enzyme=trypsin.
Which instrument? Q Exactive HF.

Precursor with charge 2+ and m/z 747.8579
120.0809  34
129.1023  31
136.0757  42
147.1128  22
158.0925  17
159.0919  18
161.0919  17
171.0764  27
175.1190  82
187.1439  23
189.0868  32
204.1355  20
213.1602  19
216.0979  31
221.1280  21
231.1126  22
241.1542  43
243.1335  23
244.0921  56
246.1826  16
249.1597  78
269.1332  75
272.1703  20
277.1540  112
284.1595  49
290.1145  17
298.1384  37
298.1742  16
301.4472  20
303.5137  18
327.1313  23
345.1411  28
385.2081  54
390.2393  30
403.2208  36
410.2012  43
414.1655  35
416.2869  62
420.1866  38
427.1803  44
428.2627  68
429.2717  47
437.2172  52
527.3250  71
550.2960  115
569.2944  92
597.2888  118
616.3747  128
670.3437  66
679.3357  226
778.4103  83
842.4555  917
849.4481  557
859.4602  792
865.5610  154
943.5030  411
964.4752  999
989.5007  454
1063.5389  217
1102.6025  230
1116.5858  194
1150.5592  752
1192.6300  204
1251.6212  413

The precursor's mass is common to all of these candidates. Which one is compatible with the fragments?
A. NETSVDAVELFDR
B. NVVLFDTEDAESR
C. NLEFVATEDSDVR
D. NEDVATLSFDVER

Choice A, NETSVDAVELFDR. b and y ions matched: 12 for A, 1 for B, 1 for C and 3 for D.

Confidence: 0.99
What each peak is: 120.0809 immonium F, 158.0925 y1-NH3, 161.0919 int TS-CO, 171.0764 int TS-H2O, 175.1190 y1, 189.0868 int TS, 216.0979 a2, 243.1335 int EL, 244.0921 b2, 327.1313 b3-H2O, 345.1411 b3, 385.2081 int VDAV, 414.1655 b4-H2O, 420.1866 y3-NH3, 437.2172 y3, 550.2960 y4, 679.3357 y5, 778.4103 y6, 849.4481 y7, 964.4752 y8, 1063.5389 y9, 1150.5592 y10, 1251.6212 y11